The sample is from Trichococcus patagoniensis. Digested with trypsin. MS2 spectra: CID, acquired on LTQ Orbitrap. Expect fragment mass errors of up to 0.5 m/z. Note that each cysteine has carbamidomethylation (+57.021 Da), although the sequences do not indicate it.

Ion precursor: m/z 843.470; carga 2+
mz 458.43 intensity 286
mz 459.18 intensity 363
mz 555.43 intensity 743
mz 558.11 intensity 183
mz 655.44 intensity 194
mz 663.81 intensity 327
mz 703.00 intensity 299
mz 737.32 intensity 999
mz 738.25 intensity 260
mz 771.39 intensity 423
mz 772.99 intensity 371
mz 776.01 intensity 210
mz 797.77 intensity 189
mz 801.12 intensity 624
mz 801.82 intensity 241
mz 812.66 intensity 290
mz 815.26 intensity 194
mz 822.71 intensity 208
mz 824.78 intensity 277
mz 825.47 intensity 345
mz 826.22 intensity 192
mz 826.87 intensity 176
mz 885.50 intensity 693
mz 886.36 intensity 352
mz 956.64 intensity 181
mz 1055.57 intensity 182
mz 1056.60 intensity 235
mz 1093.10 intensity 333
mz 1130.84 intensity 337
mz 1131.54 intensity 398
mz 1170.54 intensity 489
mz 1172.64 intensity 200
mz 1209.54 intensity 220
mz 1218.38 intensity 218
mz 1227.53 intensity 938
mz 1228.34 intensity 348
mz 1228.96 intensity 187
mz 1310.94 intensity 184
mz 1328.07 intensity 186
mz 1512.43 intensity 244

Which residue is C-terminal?
The residue is arginine (R).

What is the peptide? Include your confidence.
{"VIFVGDGINDTPVLAR": 0.99}

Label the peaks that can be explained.
458.43 -> y4; 555.43 -> y5; 771.39 -> y7; 885.50 -> y8; 1055.57 -> y10; 1170.54 -> y11; 1227.53 -> y12; 663.81 -> y13^2; 737.32 -> y14^2; 459.18 -> b4; 1131.54 -> b11; 1209.54 -> y12-H2O; 886.36 -> y8 iso1; 1228.34 -> y12 iso1

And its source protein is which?
Cd2+/Zn2+-exporting ATPase (C8U37_1102, A0A2T5IJT8), residues 628 to 643.

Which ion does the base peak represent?
Ion: y14^2. m/z: 737.32. Corresponds to the last 14 residues (FVGDGINDTPVLAR), charge 2+.

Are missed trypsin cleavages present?
Count: 0.

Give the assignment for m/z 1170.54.
The ion y11 accounts for m/z 1170.54: the last 11 residues (DGINDTPVLAR), charge 1+.